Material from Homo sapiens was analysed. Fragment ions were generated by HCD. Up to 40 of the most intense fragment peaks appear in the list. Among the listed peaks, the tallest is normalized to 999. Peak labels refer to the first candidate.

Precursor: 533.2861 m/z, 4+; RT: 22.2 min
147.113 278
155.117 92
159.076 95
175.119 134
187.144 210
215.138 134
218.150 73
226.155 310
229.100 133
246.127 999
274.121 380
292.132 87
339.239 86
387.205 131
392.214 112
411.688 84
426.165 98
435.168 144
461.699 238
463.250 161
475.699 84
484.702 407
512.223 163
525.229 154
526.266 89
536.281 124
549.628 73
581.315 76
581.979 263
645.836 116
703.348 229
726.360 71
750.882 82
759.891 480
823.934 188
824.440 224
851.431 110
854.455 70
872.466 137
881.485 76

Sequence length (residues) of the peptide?
Residues: 19.

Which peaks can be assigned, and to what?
[(147.113, "y1"), (159.076, "internal AS"), (218.150, "y2"), (226.155, "internal PK"), (246.127, "a2"), (274.121, "b2"), (339.239, "internal LPK"), (387.205, "b3"), (392.214, "y4"), (463.250, "y5"), (549.628, "y15(3+)"), (581.315, "y11(2+)"), (581.979, "y16(3+)"), (645.836, "y12(2+)"), (703.348, "y13(2+)"), (750.882, "y14-18(2+)"), (759.891, "y14(2+)"), (823.934, "y15(2+)"), (824.440, "y15(2+) M+1"), (872.466, "y16(2+)")]

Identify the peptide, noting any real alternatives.
C(cam)LLPKLDELRDEGKASSAK, probability 99%

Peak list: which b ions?
b2 and b3.

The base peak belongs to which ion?
The ion observed at m/z 246.127 is a2. It represents the first 2 residues (CL), charge 1+, minus CO.